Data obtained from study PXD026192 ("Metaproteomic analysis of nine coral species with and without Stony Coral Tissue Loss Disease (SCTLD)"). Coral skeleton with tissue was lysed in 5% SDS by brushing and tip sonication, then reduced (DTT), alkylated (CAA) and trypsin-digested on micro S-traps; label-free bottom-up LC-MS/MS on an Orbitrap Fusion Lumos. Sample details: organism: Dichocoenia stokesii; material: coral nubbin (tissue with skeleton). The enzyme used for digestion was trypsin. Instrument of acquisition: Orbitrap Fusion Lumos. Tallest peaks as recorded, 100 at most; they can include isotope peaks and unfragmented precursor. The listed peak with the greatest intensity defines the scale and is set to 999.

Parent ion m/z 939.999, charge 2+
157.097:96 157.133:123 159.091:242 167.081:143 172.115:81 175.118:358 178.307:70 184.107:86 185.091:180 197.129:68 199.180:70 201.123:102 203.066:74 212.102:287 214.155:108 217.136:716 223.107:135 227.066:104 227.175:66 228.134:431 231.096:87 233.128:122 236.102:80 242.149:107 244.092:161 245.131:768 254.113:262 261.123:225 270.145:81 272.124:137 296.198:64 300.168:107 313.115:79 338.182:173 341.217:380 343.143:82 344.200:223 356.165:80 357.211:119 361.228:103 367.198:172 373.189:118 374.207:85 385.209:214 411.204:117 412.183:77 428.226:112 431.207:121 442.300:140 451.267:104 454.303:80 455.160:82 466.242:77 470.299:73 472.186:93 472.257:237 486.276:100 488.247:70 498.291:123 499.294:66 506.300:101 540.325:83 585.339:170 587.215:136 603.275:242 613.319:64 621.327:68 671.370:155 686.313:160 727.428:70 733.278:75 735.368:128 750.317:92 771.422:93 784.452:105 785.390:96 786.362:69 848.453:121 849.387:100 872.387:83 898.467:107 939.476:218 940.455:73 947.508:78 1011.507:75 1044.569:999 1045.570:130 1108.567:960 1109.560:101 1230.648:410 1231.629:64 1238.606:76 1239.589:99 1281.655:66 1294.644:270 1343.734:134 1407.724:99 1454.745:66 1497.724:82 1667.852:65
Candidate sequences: unidentified